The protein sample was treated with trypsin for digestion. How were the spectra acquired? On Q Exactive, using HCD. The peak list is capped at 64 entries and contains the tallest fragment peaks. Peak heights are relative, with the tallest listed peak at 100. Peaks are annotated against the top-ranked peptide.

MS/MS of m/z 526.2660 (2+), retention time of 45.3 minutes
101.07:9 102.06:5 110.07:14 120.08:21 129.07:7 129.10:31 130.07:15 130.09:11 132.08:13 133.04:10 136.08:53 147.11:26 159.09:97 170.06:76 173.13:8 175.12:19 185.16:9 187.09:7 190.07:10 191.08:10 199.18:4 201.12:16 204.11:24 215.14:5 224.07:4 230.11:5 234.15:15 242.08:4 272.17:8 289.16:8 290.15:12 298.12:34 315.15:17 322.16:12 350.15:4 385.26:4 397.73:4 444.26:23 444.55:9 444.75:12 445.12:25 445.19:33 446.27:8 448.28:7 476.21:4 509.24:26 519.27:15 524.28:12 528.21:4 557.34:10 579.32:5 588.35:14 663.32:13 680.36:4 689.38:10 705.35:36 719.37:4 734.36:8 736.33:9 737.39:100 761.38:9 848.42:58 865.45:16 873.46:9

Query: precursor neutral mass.
The value is 1050.517 Da, the product of (m/z − 1.00728) and 2.

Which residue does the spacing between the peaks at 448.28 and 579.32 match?
The two peaks differ by 131.04; this matches methionine (M), residue mass 131.04.

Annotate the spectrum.
  147.11 y1 +K
  234.15 y2 +S
  448.28 y4 +TL
  579.32 y5 +M
  737.39 y7 +GT
  865.45 y8 +Q
  315.15 b2 +WQ
  129.10 y1-H2O
  130.09 y1-NH3
  719.37 y7-H2O
  848.42 y8-NH3
  298.12 b2-NH3
  101.07 Imm-Q
  159.09 Imm-W

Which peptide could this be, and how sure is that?
WQGTMTLSK (prob. 0.99)

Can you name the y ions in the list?
y1, y2, y4, y5, y7 and y8.

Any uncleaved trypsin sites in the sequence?
There are none.

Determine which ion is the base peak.
What appears at m/z 737.39 is y7, namely the last 7 residues (GTMTLSK), charge 1+.

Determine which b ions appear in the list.
b2.